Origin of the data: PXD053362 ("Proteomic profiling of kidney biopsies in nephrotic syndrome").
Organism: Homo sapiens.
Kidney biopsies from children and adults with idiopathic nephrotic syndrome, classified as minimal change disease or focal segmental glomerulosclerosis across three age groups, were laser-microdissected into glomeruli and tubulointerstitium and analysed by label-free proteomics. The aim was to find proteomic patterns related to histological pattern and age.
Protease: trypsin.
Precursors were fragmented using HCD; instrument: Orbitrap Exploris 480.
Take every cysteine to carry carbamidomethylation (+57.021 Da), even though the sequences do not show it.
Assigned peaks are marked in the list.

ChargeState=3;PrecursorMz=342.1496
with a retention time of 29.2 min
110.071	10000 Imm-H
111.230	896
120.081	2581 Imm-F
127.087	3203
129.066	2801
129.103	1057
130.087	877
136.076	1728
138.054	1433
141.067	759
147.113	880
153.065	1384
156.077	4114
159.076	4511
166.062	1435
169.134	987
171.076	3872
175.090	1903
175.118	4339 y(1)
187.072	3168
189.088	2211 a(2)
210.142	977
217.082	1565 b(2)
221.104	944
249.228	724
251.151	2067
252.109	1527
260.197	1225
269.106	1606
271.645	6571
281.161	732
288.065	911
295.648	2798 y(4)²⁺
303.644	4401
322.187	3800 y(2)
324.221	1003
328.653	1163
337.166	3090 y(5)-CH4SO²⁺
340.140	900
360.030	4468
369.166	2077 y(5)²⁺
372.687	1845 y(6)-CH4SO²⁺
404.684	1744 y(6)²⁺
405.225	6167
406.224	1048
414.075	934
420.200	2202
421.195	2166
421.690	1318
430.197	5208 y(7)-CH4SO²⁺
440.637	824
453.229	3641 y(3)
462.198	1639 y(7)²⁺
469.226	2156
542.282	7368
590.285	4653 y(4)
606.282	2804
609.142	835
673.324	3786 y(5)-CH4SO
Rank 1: TDAM(ox)HMFR
Probability correct: 0.85
Other candidates: TDAMHM(ox)FR (0.15)
The fragments leave the site open.
PTMs: oxidation on M4 | Chemical formula: C42H65N13O13S2 | Theoretical neutral mass: 1023.4266 Da | Bond coverage: 7 of 7 | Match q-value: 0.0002 | Organism: Homo sapiens | Precursor neutral mass: 1023.427 Da